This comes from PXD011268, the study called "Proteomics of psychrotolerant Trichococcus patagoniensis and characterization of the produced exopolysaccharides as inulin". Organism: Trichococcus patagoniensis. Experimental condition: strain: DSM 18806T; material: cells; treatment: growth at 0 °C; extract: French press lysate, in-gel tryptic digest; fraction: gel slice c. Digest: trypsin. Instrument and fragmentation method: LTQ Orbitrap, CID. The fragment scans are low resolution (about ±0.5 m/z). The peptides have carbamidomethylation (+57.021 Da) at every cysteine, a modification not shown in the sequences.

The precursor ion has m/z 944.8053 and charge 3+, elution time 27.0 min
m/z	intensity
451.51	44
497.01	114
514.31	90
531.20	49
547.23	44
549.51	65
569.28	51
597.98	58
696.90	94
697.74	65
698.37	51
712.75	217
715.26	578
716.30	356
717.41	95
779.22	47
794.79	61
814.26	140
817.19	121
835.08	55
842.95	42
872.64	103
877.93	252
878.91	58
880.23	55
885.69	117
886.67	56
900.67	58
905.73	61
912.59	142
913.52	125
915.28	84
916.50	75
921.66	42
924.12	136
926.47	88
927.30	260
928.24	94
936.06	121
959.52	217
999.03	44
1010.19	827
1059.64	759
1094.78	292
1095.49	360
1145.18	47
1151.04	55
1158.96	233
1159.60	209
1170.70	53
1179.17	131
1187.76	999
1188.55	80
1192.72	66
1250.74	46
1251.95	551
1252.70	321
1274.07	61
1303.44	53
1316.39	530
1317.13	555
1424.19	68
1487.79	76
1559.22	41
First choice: SLEEGQAVTFSVEEGNRGPQATNVNKA (confidence 0.90)
Molecular formula: C118H190N36O45
Calculated monoisotopic mass: 2831.3686 Da
Intensity explained: 50%
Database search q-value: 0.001
Source protein: Putative cold-shock DNA-binding protein (C8U37_13016, A0A2T5I8W9)
Protein positions: 40-66
Fragment matches:
y17 2+: 885.69
y18 2+: 959.52
y19 2+: 1010.19
y20 2+: 1059.64
y21 2+: 1095.49
y22 2+: 1158.96
y23 2+: 1187.76
y24 2+: 1251.95
y25 2+: 1317.13
b7: 715.26
b8: 814.26
b7-NH3: 698.37
b23-H2O 2+: 1192.72
b9 or b26 3+: 915.28